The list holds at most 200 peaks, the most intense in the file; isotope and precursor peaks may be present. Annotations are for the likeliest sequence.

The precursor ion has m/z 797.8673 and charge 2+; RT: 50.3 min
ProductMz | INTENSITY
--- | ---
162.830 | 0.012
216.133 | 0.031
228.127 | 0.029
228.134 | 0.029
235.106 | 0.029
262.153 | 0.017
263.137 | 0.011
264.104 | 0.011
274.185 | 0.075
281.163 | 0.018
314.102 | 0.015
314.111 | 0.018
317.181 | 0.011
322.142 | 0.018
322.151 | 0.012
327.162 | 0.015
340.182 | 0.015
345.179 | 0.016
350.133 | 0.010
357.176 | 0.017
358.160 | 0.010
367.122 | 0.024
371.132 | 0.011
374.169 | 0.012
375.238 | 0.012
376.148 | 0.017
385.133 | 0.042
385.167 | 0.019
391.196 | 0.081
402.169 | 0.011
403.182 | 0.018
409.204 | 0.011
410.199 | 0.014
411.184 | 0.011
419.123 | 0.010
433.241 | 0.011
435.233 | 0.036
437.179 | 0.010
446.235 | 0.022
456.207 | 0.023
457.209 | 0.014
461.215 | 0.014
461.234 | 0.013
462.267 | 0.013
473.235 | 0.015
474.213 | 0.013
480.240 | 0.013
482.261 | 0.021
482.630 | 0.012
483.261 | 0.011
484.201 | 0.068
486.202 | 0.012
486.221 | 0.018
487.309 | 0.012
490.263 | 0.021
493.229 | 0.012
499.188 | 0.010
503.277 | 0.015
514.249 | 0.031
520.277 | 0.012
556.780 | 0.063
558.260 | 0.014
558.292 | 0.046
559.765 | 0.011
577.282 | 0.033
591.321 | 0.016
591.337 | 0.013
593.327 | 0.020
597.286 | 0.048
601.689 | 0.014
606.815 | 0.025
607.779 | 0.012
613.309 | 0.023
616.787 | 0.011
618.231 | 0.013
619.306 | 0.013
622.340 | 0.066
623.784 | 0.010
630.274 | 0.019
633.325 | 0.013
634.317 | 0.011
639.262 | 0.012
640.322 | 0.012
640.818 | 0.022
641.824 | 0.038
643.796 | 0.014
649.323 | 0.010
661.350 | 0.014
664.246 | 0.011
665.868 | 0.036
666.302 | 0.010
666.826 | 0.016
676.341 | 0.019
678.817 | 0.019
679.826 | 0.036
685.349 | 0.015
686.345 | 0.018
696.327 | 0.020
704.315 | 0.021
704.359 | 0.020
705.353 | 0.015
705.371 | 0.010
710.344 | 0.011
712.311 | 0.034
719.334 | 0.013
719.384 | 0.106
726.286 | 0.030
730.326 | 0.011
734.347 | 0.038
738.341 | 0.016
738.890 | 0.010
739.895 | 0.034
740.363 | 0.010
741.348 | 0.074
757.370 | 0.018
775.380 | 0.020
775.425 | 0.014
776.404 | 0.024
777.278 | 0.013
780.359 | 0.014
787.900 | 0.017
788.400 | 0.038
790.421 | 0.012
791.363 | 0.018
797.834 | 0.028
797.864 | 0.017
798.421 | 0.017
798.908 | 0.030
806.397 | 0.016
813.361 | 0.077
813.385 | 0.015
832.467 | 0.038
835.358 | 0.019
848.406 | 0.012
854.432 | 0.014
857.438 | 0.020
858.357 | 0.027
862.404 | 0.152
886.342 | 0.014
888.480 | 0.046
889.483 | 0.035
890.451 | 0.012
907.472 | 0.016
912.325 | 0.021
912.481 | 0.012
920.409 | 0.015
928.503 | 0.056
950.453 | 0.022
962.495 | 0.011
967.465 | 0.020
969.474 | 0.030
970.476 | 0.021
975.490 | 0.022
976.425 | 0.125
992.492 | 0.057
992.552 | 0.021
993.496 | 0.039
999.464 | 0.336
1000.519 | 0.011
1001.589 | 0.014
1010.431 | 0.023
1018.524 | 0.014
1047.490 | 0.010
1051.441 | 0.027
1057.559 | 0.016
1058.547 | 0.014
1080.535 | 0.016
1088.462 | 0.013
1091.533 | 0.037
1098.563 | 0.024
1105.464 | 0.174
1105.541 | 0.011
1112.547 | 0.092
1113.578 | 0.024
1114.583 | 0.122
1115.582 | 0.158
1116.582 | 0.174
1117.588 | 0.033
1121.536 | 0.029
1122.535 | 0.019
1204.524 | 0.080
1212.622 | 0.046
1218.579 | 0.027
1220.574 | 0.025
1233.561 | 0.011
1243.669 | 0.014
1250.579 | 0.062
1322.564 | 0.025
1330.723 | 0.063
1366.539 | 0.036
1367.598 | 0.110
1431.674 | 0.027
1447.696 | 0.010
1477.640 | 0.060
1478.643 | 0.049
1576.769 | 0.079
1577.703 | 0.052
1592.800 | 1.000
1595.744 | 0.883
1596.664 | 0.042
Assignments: y4+ = 482.26 | y5+ +D = 597.29 | y6+ +D = 712.31 | y7+ +T = 813.36 | y8+ +Y = 976.43 | y9+ +E = 1105.46 | y10+ +V = 1204.52 | y11+ +Y = 1367.60 | b2+ +VQ = 228.13 | b3+ +Y = 391.20 | b4+ +V = 490.26 | b5+ +E = 619.31 | y2-H2O+ = 216.13 | y12-H2O+ = 1477.64 | b3-NH3+ = 374.17 | b4-NH3+ = 473.24 | a4+ = 462.27 | p++ = 797.86 | y4+ isotope = 483.26 | y12-H2O+ isotope = 1478.64
Best candidate: VQYVEYTDDTFSK
Confidence: probable, 90%
Not ruled out: n/a
PTMs: none; Precursor mass error: +0.1 ppm; Matched intensity: 13%; Residues whose order the peaks leave open: V1-Q2, T10-K13

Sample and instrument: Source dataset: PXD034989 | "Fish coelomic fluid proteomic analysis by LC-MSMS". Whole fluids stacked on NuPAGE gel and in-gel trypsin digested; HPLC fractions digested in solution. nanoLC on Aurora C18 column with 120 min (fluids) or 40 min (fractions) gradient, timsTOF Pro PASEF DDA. Protein digestion was performed with trypsin. Mass spectrometer: timsTOF Pro.